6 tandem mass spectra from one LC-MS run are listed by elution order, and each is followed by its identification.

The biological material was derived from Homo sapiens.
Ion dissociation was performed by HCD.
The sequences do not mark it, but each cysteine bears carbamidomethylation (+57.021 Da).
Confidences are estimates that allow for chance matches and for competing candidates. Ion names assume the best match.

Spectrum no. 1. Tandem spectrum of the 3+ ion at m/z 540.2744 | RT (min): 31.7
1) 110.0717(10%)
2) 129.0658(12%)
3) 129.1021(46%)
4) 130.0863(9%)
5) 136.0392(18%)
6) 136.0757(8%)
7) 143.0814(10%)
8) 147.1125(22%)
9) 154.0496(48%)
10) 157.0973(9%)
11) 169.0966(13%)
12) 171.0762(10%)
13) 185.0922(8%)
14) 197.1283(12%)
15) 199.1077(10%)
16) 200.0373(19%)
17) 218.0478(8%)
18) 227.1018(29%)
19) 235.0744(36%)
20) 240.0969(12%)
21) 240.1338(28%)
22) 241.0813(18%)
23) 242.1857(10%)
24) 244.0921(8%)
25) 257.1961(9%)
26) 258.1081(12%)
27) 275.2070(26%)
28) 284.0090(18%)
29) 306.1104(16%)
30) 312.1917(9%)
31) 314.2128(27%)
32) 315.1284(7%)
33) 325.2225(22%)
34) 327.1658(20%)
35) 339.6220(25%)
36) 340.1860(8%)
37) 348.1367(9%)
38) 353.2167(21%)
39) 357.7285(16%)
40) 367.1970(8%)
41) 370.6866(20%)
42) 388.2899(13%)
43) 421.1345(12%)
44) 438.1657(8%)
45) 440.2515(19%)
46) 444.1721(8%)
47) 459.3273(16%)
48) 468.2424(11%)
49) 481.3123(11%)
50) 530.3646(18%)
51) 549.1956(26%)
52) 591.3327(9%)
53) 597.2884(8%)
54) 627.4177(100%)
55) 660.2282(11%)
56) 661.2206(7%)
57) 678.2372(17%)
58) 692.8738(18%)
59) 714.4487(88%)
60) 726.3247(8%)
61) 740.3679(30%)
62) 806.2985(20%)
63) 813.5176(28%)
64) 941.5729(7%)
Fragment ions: y(1) (147.1125); y(2) (275.2070); y(3) (388.2899); y(4) (459.3273); y(5) (530.3646); y(6) (627.4177); y(6) 2+ (314.2128); y(7) (714.4487); y(7) 2+ (357.7285); y(8) (813.5176); y(9) (941.5729); y(13) 2+ (692.8738); b(2) (235.0744); b(3) (306.1104); b(4) (421.1345); b(5) (549.1956); b(6) (678.2372); b(7) (806.2985); y(1)-H2O (129.1021); y(1)-NH3 (130.0863); y(2)-H2O (257.1961); y(11)-NH3 2+ (591.3327); b(2)-CH4SO (171.0762); b(6)-H2O (660.2282); int. AA (143.0814); int. SP-CO (157.0973); int. PA (169.0966); int. SP (185.0922); int. QE-H2O (240.0969); int. PAA (240.1338); int. IK (242.1857); int. DQ (244.0921); int. QE (258.1081); int. ADQ (315.1284); int. SPAA (327.1658); int. PAAI (353.2167); int. ADQE (444.1721); int. PAAIK (481.3123)
Putative peptide: SM[+15.9949]ADQEQVSPAAIKK
Match confidence: very strong, 99%
Formula: C67H115N19O25S | Monoisotopic mass: 1617.8032 Da | Taxon: Homo sapiens

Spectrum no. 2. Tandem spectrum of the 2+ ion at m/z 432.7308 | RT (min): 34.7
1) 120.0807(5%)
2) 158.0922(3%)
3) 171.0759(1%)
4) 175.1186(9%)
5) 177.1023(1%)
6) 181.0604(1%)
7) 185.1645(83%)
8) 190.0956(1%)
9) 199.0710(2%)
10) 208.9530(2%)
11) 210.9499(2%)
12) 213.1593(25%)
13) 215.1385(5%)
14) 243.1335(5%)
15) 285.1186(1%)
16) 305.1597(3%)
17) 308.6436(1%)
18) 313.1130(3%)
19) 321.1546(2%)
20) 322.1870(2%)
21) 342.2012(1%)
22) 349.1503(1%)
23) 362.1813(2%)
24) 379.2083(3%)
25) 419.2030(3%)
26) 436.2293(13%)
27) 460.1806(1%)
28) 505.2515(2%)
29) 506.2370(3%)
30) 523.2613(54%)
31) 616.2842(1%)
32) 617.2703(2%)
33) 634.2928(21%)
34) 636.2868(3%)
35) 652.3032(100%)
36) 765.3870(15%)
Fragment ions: y(1) (175.1186); y(2) (322.1870); y(3) (379.2083); y(4) (436.2293); y(5) (523.2613); y(6) (652.3032); y(7) (765.3870); b(2) (213.1593); b(3) (342.2012); y(1)-NH3 (158.0922); y(2)-NH3 (305.1597); y(3)-NH3 (362.1813); y(4)-NH3 (419.2030); y(5)-H2O (505.2515); y(5)-NH3 (506.2370); y(6)-H2O (634.2928); a(2) (185.1645); int. LE-CO (215.1385); int. LE (243.1335); int. SGGF (349.1503); imm(F) (120.0807)
Putative peptide: VLESGGFR
Match confidence: very strong, 99%
Formula: C38H61N11O12 | Monoisotopic mass: 863.4501 Da | Taxon: Homo sapiens

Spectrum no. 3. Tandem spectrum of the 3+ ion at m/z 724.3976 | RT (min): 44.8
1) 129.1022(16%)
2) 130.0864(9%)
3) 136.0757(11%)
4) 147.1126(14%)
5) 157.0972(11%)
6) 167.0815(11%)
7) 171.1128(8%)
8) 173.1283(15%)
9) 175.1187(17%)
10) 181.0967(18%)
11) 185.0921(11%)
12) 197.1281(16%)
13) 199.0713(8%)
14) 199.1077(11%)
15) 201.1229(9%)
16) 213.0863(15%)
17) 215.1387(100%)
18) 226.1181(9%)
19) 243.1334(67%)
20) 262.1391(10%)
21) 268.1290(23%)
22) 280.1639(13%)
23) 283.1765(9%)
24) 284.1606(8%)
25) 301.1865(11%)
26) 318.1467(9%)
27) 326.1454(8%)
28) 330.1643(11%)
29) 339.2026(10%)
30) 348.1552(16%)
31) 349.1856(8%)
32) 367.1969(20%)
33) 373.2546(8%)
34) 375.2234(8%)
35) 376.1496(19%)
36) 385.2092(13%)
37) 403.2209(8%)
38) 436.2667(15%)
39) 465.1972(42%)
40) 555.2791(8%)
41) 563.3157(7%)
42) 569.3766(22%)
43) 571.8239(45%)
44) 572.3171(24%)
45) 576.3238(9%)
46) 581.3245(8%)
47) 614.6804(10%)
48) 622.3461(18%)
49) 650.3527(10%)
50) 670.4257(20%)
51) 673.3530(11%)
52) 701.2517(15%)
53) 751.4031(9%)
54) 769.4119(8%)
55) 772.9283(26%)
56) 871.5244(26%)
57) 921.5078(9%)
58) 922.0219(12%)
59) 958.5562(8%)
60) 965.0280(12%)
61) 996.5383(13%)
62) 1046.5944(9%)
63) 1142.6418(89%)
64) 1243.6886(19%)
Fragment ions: y(8) (871.5244); y(8) 2+ (436.2667); y(9) (958.5562); y(11) (1142.6418); y(11) 2+ (571.8239); y(12) (1243.6886); y(12) 2+ (622.3461); y(15) 2+ (772.9283); y(18) 2+ (921.5078); y(18) 3+ (614.6804); y(19) 2+ (965.0280); b(2) (243.1334); b(3) (330.1643); y(11)-NH3 2+ (563.3157); a(2) (215.1387); int. SP-CO (157.0972); int. SP-H2O (167.0815); int. PT-CO (171.1128); int. TV-CO (173.1283); int. PT-H2O (181.0967); int. SP (185.0921); int. PT (199.1077); int. TV (201.1229)
Putative peptide: LESPTVSTLTPSSPGKLLTRS
Match confidence: strong, 90%
Formula: C94H163N25O33 | Monoisotopic mass: 2170.1845 Da | Taxon: Homo sapiens

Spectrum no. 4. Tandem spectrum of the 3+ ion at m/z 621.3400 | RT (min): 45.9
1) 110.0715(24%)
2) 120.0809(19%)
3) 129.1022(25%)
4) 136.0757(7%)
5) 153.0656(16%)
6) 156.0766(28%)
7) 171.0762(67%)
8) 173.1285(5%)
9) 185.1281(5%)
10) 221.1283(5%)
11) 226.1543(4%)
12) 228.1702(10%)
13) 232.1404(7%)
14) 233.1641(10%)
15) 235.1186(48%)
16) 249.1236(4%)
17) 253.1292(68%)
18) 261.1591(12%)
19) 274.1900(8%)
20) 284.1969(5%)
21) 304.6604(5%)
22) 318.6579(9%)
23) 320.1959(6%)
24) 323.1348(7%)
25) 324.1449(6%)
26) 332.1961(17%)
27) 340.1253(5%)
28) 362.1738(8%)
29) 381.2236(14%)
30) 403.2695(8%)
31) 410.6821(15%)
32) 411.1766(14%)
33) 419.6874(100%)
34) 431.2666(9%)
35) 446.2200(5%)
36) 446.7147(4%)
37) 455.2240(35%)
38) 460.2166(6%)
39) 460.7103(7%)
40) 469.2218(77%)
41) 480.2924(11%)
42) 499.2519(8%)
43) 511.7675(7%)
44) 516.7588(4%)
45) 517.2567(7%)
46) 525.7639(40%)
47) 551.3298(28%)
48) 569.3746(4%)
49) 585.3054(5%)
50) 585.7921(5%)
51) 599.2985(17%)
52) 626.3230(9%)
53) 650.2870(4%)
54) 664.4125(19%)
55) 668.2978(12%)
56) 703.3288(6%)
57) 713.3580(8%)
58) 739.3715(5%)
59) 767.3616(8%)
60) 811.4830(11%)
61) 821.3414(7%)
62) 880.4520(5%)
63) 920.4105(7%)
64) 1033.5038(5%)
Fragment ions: y(1) (156.0766); y(2) (253.1292); y(3) (381.2236); y(4) (480.2924); y(5) (551.3298); y(6) (664.4125); y(7) (811.4830); y(2)-H2O (235.1186); int. LAV (284.1969); int. FLA (332.1961); int. HSD (340.1253); int. FLAV (431.2666); imm(H) (110.0715); imm(F) (120.0809)
Putative peptide: [+42.0106]-ETVKHSDVLFLAVKPH
Match confidence: strong, 90%
Formula: C86H136N22O24 | Monoisotopic mass: 1861.0098 Da | Taxon: Homo sapiens

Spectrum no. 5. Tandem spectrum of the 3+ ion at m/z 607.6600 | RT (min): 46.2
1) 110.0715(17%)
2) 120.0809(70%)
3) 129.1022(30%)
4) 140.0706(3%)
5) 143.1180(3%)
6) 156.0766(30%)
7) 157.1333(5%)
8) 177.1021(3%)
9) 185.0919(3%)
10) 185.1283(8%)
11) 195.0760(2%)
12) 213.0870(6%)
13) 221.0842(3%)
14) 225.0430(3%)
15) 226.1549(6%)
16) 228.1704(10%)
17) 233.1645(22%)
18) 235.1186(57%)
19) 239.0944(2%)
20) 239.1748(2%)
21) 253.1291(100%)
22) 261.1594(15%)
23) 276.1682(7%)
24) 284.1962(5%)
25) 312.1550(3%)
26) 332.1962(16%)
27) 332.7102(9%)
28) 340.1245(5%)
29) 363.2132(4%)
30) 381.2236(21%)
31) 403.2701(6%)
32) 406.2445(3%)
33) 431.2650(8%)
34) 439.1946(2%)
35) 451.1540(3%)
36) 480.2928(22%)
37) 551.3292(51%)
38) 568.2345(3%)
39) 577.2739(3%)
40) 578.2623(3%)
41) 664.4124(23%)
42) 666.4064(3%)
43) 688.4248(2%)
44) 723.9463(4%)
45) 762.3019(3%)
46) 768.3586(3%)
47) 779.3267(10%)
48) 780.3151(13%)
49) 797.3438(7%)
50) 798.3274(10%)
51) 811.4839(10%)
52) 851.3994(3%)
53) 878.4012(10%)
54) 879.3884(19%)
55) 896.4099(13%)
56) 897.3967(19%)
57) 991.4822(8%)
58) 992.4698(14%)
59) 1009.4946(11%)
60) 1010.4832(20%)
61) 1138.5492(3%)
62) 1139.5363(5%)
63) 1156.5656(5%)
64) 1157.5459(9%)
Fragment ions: y(1) (156.0766); y(2) (253.1291); y(3) (381.2236); y(4) (480.2928); y(5) (551.3292); y(5) 2+ (276.1682); y(6) (664.4124); y(6) 2+ (332.7102); y(7) (811.4839); y(7) 2+ (406.2445); b(7) (797.3438); b(8) (896.4099); b(9) (1009.4946); b(10) (1156.5656); y(2)-H2O (235.1186); y(3)-H2O (363.2132); b(2)-H2O (213.0870); b(3)-H2O (312.1550); b(5)-H2O (577.2739); b(5)-NH3 (578.2623); b(7)-H2O (779.3267); b(7)-NH3 (780.3151); b(8)-H2O (878.4012); b(8)-NH3 (879.3884); b(9)-H2O (991.4822); b(9)-NH3 (992.4698); b(10)-H2O (1138.5492); b(10)-NH3 (1139.5363); int. LA-CO (157.1333); int. LA (185.1283); int. KP (226.1549); int. VK (228.1704); int. LF-CO (233.1645); int. LF (261.1594); int. LAV (284.1962); int. FLA (332.1962); int. HSD (340.1245); int. FLAV (431.2650); int. HSDV (439.1946); imm(H) (110.0715); imm(F) (120.0809)
Putative peptide: ETVQHSDVLFLAVKPH via the M+1 peak
Match confidence: strong, 90%
Formula: C83H130N22O24 | Monoisotopic mass: 1818.9628 Da | Taxon: Homo sapiens

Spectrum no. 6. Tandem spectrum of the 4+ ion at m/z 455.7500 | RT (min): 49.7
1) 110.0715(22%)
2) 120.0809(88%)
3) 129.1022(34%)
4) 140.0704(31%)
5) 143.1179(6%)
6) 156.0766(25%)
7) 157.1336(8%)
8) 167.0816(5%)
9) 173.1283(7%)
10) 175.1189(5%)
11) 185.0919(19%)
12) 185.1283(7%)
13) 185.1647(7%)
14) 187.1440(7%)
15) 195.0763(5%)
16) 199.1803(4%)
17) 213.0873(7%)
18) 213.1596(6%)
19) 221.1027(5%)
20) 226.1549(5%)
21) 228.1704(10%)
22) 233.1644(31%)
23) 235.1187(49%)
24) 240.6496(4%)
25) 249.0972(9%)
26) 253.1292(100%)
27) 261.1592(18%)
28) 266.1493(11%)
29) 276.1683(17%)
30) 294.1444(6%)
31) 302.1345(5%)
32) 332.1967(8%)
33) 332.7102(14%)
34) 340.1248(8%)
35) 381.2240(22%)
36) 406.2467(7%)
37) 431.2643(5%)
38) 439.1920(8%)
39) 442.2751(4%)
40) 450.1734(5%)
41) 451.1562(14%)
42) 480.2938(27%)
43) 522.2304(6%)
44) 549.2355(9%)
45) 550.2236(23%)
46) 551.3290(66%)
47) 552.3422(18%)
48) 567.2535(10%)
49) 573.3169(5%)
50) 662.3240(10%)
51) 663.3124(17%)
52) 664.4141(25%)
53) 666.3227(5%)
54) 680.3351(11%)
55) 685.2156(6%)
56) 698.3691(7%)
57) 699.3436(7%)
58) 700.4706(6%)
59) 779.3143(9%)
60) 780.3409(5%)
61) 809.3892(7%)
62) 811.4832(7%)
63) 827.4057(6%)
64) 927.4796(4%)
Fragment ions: y(1) (156.0766); y(2) (253.1292); y(3) (381.2240); y(4) (480.2938); y(4) 2+ (240.6496); y(5) (551.3290); y(5) 2+ (276.1683); y(6) (664.4141); y(6) 2+ (332.7102); y(7) (811.4832); y(7) 2+ (406.2467); y(2)-H2O (235.1187); b(2)-H2O (213.0873); int. LA-CO (157.1336); int. LA (185.1283); int. VL-CO (185.1647); int. VL (213.1596); int. KP (226.1549); int. VK (228.1704); int. LF-CO (233.1644); int. LF (261.1592); int. SDV (302.1345); int. FLA (332.1967); int. HSD (340.1248); int. FLAV (431.2643); int. HSDV (439.1920); imm(H) (110.0715); imm(F) (120.0809)
Putative peptide: ETVQHSDVLFLAVKPH
Match confidence: strong, 90%
Formula: C83H130N22O24 | Monoisotopic mass: 1818.9628 Da | Taxon: Homo sapiens